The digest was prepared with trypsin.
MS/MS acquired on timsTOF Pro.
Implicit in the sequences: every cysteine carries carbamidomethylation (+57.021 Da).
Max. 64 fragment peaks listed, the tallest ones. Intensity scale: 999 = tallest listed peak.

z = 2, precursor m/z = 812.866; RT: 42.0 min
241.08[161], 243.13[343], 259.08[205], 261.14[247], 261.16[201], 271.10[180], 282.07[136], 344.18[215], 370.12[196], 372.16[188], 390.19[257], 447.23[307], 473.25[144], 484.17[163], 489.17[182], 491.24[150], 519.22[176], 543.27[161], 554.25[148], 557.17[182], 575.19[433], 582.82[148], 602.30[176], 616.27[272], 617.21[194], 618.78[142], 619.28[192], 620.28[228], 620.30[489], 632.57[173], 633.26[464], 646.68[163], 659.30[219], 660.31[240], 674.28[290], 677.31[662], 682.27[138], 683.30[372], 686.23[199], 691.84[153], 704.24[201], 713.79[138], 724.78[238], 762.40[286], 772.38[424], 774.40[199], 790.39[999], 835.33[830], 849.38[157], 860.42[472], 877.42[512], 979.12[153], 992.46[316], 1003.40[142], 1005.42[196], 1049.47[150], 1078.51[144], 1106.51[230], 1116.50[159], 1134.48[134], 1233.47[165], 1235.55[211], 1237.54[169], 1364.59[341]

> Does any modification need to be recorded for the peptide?
None to report.

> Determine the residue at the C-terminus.
Leucine or isoleucine, L/I.

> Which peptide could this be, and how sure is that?
#1 FLTEEGLSDGGEEEL [99%]

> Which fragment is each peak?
{"261.14": "y2+", "390.19": "y3+", "519.22": "y4+", "633.26": "y6+", "835.33": "y8+", "1005.42": "y10+", "1134.48": "y11+", "261.16": "b2+", "491.24": "b4+", "620.30": "b5+", "677.31": "b6+", "790.39": "b7+", "877.42": "b8+", "992.46": "b9+", "1049.47": "b10+", "1106.51": "b11+", "1235.55": "b12+", "1364.59": "b13+", "243.13": "y2-H2O+", "473.25": "b4-H2O+", "659.30": "b6-H2O+", "772.38": "b7-H2O+", "762.40": "a7+"}